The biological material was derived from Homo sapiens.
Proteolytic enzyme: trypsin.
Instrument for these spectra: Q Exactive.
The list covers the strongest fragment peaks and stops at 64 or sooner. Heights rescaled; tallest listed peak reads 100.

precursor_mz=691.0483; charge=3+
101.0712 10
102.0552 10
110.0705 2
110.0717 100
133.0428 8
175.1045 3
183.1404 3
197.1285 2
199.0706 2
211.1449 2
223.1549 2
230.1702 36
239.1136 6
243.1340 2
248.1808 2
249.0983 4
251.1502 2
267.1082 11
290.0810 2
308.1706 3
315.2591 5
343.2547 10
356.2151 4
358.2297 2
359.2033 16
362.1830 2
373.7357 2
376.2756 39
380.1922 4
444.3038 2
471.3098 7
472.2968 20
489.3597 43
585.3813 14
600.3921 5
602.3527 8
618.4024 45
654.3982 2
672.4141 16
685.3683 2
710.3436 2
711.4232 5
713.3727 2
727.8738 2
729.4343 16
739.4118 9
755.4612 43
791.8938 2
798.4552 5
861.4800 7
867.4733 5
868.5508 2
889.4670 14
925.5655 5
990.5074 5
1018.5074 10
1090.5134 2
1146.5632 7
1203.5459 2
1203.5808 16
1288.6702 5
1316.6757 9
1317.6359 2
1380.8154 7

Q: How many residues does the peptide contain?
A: 14 amino acid residues.

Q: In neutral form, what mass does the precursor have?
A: Neutral mass = 3 × (m/z − 1.00728) = 2070.123 Da.

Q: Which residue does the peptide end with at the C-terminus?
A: Lysine (K).

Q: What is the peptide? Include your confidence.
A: [+229.1629]-LELSGC[+57.0215]EQGLHEIK[+229.1629], probability 0.99

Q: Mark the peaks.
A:
101.0712: imm. Q
102.0552: imm. E
110.0717: imm. H
133.0428: imm. C(cam)
223.1549: LH-CO internal
230.1702: tag ion
239.1136: HE-CO internal
243.1340: EL internal
249.0983: HE-H2O internal
251.1502: LH internal
267.1082: HE internal
290.0810: C[+57.0215]E internal
308.1706: GLH internal
315.2591: a(1)
343.2547: b(1)
362.1830: LHE-H2O internal
376.2756: y(1)
380.1922: LHE internal
444.3038: a(2)
472.2968: b(2)
489.3597: y(2)
585.3813: b(3)
600.3921: y(3)-H2O
618.4024: y(3)
654.3982: b(4)-H2O
672.4141: b(4)
685.3683: p-NH3(3+)
711.4232: b(5)-H2O
729.4343: b(5)
755.4612: y(4)
791.8938: b(12)(2+)
868.5508: y(5)
889.4670: b(6)
925.5655: y(6)
990.5074: a(7)
1018.5074: b(7)
1146.5632: b(8)
1203.5808: b(9)
1288.6702: a(10)
1316.6757: b(10)

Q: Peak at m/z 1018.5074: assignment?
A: Identity of m/z 1018.5074: b(7) - the first 7 residues (LELSGCE), charge 1+.

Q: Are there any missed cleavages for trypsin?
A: There are none.

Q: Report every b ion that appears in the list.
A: b1, b2, b3, b4, b5, b6, b7, b8, b9, b10 and b12.